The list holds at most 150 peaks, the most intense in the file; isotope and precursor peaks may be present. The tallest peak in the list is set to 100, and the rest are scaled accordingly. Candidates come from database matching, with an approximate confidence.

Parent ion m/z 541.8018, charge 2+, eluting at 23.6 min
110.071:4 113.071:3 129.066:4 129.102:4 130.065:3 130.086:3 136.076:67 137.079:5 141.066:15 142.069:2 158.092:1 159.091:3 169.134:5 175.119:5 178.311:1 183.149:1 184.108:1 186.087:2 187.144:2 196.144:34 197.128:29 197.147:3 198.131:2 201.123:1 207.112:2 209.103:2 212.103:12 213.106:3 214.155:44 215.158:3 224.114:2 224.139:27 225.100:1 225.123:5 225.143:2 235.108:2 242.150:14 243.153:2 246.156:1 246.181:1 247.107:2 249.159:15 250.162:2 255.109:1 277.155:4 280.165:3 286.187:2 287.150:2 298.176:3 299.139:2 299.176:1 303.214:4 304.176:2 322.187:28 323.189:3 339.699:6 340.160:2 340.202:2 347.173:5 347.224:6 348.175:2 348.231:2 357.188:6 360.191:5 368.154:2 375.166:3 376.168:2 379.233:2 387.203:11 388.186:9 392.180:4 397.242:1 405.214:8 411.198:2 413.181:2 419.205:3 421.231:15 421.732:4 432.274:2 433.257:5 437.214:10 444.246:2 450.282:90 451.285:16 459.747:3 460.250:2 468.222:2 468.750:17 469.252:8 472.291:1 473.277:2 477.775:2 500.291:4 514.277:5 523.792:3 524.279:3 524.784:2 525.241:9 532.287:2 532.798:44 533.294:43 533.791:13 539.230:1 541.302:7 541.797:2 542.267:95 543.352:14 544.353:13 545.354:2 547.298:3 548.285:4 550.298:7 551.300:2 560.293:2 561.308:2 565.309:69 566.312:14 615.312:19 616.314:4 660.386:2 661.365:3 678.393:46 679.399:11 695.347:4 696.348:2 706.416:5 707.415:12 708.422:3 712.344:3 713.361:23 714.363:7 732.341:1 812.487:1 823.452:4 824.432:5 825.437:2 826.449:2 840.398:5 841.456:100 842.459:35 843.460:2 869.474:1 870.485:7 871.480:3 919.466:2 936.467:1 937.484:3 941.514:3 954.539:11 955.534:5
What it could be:
* QLYIDFRK	99%
Precursor mass error: -2.8 ppm
Explained intensity: 63%
Bonds covered: 7 of 7
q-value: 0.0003
Precursor neutral mass: 1081.589 Da
Order not fixed by the main ion series: none
Assigned peaks:
129.102: y1-H2O
130.086: y1-NH3
136.076: Y immonium
137.079: Y immonium isotope
214.155: a2
215.158: a2 isotope
224.139: b2-H2O
225.123: b2-NH3
225.143: b2-H2O isotope
242.150: b2
243.153: b2 isotope
249.159: internal LY-CO
250.162: internal LY-CO isotope
277.155: internal LY
286.187: y2-NH3
303.214: y2
304.176: internal FR
339.699: y5++
340.202: y5++ isotope
387.203: b3-H2O
388.186: b3-NH3
392.180: internal YID
405.214: b3
419.205: internal DFR
421.231: y6++
421.732: y6++ isotope
432.274: y3-H2O
433.257: y3-NH3
450.282: y3
451.285: y3 isotope
459.747: b7-H2O++
460.250: b7-H2O++ isotope
468.750: b7++
469.252: b7++ isotope
477.775: y7++
500.291: b4-H2O
532.287: internal IDFR
532.798: prec-H2O++
533.294: prec-H2O++ isotope
533.791: prec-H2O++ 2nd isotope
547.298: y4-H2O
548.285: y4-NH3
565.309: y4
566.312: y4 isotope
615.312: b5-H2O
616.314: b5-H2O isotope
660.386: y5-H2O
661.365: y5-NH3
678.393: y5
679.399: y5 isotope
823.452: y6-H2O
824.432: y6-NH3
825.437: y6-NH3 isotope
841.456: y6
842.459: y6 isotope
843.460: y6 2nd isotope
919.466: b7-NH3
954.539: y7
955.534: y7 isotope

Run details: The sample was prepared from Mus musculus. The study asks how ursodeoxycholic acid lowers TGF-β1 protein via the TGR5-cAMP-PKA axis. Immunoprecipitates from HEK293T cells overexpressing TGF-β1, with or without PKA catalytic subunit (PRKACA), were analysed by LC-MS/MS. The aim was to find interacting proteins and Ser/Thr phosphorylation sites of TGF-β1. Sample details: strain: HEK293T; material: immunoprecipitate from cells. The digesting enzyme was trypsin. Instrument: Orbitrap Fusion Lumos (fragmentation by HCD).